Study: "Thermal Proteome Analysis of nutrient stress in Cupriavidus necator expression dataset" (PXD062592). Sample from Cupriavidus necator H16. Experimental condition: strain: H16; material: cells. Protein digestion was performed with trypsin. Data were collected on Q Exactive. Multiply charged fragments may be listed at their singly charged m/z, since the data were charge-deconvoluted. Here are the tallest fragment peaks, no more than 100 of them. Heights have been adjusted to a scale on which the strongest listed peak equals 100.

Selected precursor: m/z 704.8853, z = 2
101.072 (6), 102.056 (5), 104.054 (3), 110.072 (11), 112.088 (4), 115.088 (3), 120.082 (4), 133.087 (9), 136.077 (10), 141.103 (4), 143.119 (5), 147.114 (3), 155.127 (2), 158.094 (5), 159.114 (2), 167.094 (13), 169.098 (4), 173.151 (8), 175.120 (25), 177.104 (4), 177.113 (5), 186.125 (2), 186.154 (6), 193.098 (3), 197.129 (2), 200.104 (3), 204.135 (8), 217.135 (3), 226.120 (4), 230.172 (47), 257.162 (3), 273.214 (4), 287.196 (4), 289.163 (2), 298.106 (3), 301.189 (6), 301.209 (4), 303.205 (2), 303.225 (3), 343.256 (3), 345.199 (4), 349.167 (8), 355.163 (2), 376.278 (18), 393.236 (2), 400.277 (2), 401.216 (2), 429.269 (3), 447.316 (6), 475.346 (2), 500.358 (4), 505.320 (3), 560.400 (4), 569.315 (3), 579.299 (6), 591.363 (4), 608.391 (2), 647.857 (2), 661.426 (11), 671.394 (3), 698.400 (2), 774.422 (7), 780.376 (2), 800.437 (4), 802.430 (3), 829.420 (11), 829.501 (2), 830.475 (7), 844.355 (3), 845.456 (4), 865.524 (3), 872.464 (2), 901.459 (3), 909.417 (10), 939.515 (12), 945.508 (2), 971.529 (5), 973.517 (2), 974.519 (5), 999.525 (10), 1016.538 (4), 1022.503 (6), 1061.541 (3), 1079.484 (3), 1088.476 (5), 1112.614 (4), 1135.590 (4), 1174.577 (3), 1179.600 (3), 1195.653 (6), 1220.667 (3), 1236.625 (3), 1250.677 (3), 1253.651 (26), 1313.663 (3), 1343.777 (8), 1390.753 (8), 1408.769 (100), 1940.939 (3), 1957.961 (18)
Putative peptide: (+229.16)-YADNSELLVR 99%
Mods: a TMT 6/10/11-plex tag on the N-terminus; Explained intensity: 39%; Protein: 3-deoxy-D-manno-oct-2-ulosonic acid (Kdo) hydroxylase (H16_A0231, Q0KF38); Protein positions: 112-121; Taxon: Cupriavidus necator; Precursor neutral mass: 1407.756 Da; Residues whose order the peaks leave open: N4-S5
Peak identities: imm. E = 102.056, imm. R-NH3 = 112.088, imm. Y = 136.077, y1-NH3 = 158.094, y1 = 175.120, tag ion = 230.172, y2-NH3 = 257.162, b1 = 393.236, y4 = 500.358, b3 = 579.299, b5 = 780.376, y7 = 830.475, b6 = 909.417, y8 = 945.508, y9-NH3 = 999.525, y9 = 1016.538, b7 = 1022.503, b8 = 1135.590, p = 1408.769